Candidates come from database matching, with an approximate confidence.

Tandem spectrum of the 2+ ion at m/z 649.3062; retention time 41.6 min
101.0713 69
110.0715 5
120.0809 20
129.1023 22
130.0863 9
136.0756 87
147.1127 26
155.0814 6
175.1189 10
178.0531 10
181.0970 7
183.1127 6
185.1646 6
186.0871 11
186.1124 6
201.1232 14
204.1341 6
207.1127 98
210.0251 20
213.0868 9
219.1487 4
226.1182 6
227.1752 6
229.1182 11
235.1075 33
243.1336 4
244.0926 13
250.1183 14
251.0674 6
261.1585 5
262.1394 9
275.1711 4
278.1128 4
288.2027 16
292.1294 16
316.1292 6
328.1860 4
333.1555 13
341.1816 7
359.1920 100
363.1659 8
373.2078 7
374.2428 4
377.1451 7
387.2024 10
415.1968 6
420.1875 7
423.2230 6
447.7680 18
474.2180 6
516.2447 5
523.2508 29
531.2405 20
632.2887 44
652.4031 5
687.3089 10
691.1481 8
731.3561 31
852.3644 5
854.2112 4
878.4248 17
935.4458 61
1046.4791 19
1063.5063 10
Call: AYQGFVTGDPDK (almost certain)
Modified residues: none
Molecular formula: C58H84N14O20
Calculated monoisotopic mass: 1296.5986 Da
Precursor error: -0.6 ppm
From protein: aspartate transaminase (PLOB_00016960, A0ABN8R983)
Taxon: Porites lobata
Fragment matches:
101.0713 69 Q immonium
110.0715 5 unknown
120.0809 20 F immonium
129.1023 22 y1-H2O+
130.0863 9 y1-NH3+
136.0756 87 Y immonium
147.1127 26 y1+
155.0814 6 unknown
175.1189 10 unknown
178.0531 10 unknown
181.0970 7 unknown
183.1127 6 int. VT-H2O
185.1646 6 unknown
186.0871 11 int. QG
186.1124 6 unknown
201.1232 14 int. VT
204.1341 6 unknown
207.1127 98 a2+
210.0251 20 unknown
213.0868 9 int. DP
219.1487 4 unknown
226.1182 6 unknown
227.1752 6 unknown
229.1182 11 unknown
235.1075 33 b2+
243.1336 4 unknown
244.0926 13 unknown
250.1183 14 unknown
251.0674 6 unknown
261.1585 5 unknown
262.1394 9 y2+
275.1711 4 unknown
278.1128 4 unknown
288.2027 16 unknown
292.1294 16 int. YQ
316.1292 6 unknown
328.1860 4 unknown
333.1555 13 int. QGF
341.1816 7 y3-H2O+
359.1920 100 y3+
363.1659 8 b3+
373.2078 7 unknown
374.2428 4 unknown
377.1451 7 unknown
387.2024 10 unknown
415.1968 6 unknown
420.1875 7 b4+
423.2230 6 unknown
447.7680 18 unknown
474.2180 6 y4+
516.2447 5 unknown
523.2508 29 y10-H2O++
531.2405 20 y5+
632.2887 44 y6+
652.4031 5 unknown
687.3089 10 unknown
691.1481 8 unknown
731.3561 31 y7+
852.3644 5 unknown
854.2112 4 unknown
878.4248 17 y8+
935.4458 61 y9+
1046.4791 19 y10-NH3+
1063.5063 10 y10+

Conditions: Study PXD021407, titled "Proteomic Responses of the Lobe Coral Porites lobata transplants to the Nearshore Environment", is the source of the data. Biological source: Porites lobata. Coral host S9 fraction in 6 M urea, centrifuged to remove zooxanthellae; reduced, alkylated, trypsin-digested; nanoLC C18 (5-35% acetonitrile, 90 min) on Q Exactive, top-20 DDA, triplicate injections, QC every 5th injection. The sample: material: coral fragment; extract: host S9 post-mitochondrial protein fraction, tryptic digest. Proteins were cut into peptides with trypsin. For these measurements the instrument was Q Exactive and fragmentation was done by HCD.